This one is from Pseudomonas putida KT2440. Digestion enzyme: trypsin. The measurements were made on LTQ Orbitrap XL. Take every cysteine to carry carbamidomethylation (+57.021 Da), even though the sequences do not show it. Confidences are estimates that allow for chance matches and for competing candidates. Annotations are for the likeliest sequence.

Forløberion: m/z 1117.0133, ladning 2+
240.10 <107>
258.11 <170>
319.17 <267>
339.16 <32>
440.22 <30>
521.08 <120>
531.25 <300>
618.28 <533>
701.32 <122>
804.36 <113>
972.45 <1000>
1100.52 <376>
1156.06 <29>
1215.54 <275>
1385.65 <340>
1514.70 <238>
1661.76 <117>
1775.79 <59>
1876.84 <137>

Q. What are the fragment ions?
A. {"972.45": "y9", "618.28": "y6", "1100.52": "y11", "1385.65": "y14", "531.25": "y5", "1215.54": "y12", "319.17": "y3", "1514.70": "y15", "258.11": "b2", "1876.84": "y18", "701.32": "b6-18", "1661.76": "y16", "804.36": "y7", "240.10": "b2-18", "1775.79": "y17", "339.16": "b3-18", "440.22": "b4-18"}

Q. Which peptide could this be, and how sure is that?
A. EQVTNFEGLN(+0.98)GAPAWSPDGSR (secure)